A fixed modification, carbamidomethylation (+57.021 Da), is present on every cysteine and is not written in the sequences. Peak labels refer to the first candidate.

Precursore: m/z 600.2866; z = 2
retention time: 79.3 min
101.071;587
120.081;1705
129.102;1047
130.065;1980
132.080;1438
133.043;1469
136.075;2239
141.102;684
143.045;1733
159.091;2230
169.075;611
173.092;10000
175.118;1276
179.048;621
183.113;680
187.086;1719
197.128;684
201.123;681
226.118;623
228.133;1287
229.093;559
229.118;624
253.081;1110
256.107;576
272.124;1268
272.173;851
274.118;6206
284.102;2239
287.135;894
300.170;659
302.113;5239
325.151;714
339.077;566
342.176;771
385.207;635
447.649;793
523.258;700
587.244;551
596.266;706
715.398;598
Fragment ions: 159.091 = imm. W | 173.092 = y2 | 201.123 = internal ID-28 | 228.133 = internal LN | 229.093 = internal NN | 229.118 = internal ID | 272.124 = internal DGV | 274.118 = a2 | 284.102 = b2-18 | 287.135 = y3 | 300.170 = internal WI | 302.113 = b2 | 342.176 = internal LNN | 385.207 = internal IDGV | 587.244 = b5
Leading candidate: DWIDGVLNNPG
How sure: likely
Close rivals: none in contention

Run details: Organisms in this study: Mycobacterium tuberculosis and Homo sapiens. Digestion of the proteins employed trypsin. Fragmentation by HCD; spectra measured on Q Exactive.